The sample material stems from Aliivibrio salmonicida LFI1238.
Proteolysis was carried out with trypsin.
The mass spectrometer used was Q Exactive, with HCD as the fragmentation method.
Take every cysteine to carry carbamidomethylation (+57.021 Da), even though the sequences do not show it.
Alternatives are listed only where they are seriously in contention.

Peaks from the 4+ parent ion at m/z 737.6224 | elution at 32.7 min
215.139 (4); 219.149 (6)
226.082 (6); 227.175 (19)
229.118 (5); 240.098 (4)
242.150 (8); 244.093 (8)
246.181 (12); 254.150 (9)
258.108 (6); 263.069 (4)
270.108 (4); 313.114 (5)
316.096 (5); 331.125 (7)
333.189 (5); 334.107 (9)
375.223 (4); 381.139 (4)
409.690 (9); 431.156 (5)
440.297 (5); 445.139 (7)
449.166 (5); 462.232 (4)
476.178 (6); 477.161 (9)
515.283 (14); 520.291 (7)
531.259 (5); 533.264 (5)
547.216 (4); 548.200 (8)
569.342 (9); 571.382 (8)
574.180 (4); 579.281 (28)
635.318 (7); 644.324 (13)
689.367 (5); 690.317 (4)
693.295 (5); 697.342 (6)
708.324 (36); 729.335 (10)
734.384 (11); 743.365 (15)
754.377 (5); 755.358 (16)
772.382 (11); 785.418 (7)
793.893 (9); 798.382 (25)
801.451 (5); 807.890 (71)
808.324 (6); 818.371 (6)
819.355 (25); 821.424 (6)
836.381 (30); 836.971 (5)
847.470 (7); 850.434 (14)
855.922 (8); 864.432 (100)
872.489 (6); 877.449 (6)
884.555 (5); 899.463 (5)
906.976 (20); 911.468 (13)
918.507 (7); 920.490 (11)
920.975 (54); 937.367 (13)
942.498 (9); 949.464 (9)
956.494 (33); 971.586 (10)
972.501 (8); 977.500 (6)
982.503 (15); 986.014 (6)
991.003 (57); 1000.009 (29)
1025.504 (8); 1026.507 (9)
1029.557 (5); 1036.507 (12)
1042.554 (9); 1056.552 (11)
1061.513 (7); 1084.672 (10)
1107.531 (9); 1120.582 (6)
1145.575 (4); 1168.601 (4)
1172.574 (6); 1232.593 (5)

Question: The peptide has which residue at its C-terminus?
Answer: Lysine, symbol K.

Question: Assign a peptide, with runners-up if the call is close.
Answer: RAVIESENSVERDELLASLQEGM[+15.9949]EVK
Confidence: 0.99

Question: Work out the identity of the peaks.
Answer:
b15(2+)	864.432
b14(2+)	807.890
b18-H2O(2+)	991.003
b16(2+)	920.975
y6	708.324
b17(2+)	956.494
y7	836.381
b18(2+)	1000.009
y5	579.281
y7-NH3	819.355
internal-LL	227.175
b13(2+)	743.365
y5-CH4SO	515.283
y6-CH4SO	644.324
y2	246.181
y9	1036.507
b19(2+)	1056.552
y7-CH4SO	772.382
internal-EGM[+15.9949]	334.107
y7-H2O(2+)	409.690
y10	1107.531
b5	569.342
y8	949.464
internal-EN	244.093
y9-CH4SO	972.501
b15-NH3(2+)	855.922
internal-LQ	242.150
b7	785.418
internal-SEN	331.125
internal-QE	258.108
y7-H2O	818.371
b20(2+)	1120.582
internal-EN-H2O	226.082
internal-SEN-H2O	313.114
internal-EGM[+15.9949]-H2O	316.096
b8	899.463
b4	440.297
internal-VE	229.118
y6-H2O	690.317
y3	375.223
internal-QE-H2O	240.098
Probable second peptide in the scan: VFIDHENGIFVEDCAEASR, 3+, precursor 736.67. Ions: y3 333.189, y4 462.232, y5 533.264, y6 693.295, y7 808.324, y8 937.367, b9 1025.504, b10 1172.574